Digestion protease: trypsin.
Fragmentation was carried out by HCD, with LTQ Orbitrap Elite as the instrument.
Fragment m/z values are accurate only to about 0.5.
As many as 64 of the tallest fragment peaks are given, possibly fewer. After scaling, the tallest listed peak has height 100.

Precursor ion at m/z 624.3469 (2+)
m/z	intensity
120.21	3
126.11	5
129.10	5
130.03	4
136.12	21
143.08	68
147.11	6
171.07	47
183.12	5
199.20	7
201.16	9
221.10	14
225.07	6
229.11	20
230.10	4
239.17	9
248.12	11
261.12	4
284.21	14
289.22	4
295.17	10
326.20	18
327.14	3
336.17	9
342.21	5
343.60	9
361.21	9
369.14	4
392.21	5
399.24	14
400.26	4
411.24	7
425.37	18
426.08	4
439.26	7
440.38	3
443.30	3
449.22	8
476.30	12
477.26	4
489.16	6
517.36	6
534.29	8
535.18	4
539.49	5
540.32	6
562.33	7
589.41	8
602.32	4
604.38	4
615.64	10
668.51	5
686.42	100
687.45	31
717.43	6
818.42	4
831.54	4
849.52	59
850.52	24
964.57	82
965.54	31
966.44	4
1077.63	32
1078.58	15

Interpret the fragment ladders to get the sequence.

The 2+ precursor at m/z 624.3469 corresponds to a neutral mass of 1246.679 Da.

y ions read from the C-terminal end; the starting point is water plus a proton (19.018):
y1 147.11: +128.09 = K/Q
y2 248.12: +101.01 = T
y3 361.21: +113.09 = L/I
y4 476.30: +115.09 = D
y5 589.41: +113.11 = L/I
y6 686.42: +97.01 = P
y7 849.52: +163.10 = Y
y8 964.57: +115.05 = D
y9 1077.63: +113.06 = L/I
How far from the last y ion to MH+? 170.06 = possibly A + V, or G + L/I (order not shown)

b series, N-terminal end first, starting from the mass of a proton (1.007):
b2 171.07: +170.06 = possibly A + V, or G + L/I (order not shown)
b3 284.21: +113.14 = L/I
b4 399.24: +115.03 = D
b5 562.33: +163.09 = Y

Combined: [170.06 Da]LDYPLDLT(K/Q). These steps give only the mass of each gap. Mass does not tell L from I, so L stands for either.

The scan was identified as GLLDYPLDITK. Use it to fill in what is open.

170.06: GL, 170.106 by calculation
Peptide mass: 1246.681 Da (calculated).

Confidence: confident
Ion assignments:
129.10	y1-H2O
136.12	immonium Y
143.08	a2
147.11	y1
171.07	b2
248.12	y2
284.21	b3
295.17	y5²⁺
343.60	y6²⁺
361.21	y3
399.24	b4
400.26	b4+i
425.37	y7²⁺
476.30	y4
477.26	y4+i
534.29	a5
539.49	y9²⁺
562.33	b5
589.41	y5
615.64	precursor-H2O²⁺
686.42	y6
687.45	y6+i
831.54	y7-H2O
849.52	y7
850.52	y7+i
964.57	y8
965.54	y8+i
1077.63	y9
1078.58	y9+i